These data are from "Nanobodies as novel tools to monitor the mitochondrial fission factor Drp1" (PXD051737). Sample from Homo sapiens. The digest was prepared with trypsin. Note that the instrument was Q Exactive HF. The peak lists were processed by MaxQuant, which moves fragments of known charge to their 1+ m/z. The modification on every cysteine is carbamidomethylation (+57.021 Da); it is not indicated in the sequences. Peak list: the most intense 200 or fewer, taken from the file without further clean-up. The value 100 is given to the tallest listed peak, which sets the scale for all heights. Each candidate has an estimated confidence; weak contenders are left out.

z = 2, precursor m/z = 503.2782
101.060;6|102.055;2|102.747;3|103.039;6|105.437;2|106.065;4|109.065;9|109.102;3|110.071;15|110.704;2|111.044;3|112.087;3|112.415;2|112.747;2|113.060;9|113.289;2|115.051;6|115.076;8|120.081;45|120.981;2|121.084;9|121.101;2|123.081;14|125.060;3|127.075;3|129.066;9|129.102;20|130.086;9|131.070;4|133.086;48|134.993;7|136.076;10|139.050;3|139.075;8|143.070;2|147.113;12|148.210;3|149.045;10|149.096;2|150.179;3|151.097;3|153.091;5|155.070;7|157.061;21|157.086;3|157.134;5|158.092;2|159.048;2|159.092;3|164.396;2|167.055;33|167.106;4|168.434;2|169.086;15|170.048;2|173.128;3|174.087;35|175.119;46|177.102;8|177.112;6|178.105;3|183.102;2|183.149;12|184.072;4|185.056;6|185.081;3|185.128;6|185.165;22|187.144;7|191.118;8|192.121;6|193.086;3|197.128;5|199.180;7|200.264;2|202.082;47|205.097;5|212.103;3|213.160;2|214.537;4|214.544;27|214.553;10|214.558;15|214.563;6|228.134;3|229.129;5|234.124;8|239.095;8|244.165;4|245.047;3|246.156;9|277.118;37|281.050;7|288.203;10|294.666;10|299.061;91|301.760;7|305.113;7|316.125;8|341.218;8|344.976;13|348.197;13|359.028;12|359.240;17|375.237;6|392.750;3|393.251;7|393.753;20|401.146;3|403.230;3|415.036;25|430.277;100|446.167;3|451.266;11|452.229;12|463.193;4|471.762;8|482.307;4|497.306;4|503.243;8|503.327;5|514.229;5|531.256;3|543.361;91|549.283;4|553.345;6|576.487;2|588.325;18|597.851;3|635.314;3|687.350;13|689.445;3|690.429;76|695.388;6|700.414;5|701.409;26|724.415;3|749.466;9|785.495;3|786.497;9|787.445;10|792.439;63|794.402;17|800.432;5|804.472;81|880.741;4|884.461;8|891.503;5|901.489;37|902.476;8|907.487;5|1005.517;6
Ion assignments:
- 175.119: y1+ +R
- 246.156: y2+ +A
- 359.240: y3+ +L
- 430.277: y4+ +A
- 543.361: y5+ +L
- 690.429: y6+ +F
- 804.472: y7+ +N
- 891.503: y8+ +S
- 202.082: b2+ +NS
- 316.125: b3+ +N
- 463.193: b4+ +F
- 158.092: y1-NH3+
- 229.129: y2-NH3+
- 787.445: y7-NH3+
- 184.072: b2-H2O+
- 185.056: b2-NH3+
- 446.167: b4-NH3+
- 174.087: a2+
- 112.087: immonium R-NH3
- 120.081: immonium F
- 121.084: immonium F isotope
Best candidate: NSNFLALAR
Confidence: 0.99
Elemental formula: C44H72N14O13
Backbone bonds with an ion: 8 of 8
From protein: 26S proteasome non-ATPase regulatory subunit 2 (PSMD2, Q13200)
Protein's organism: Homo sapiens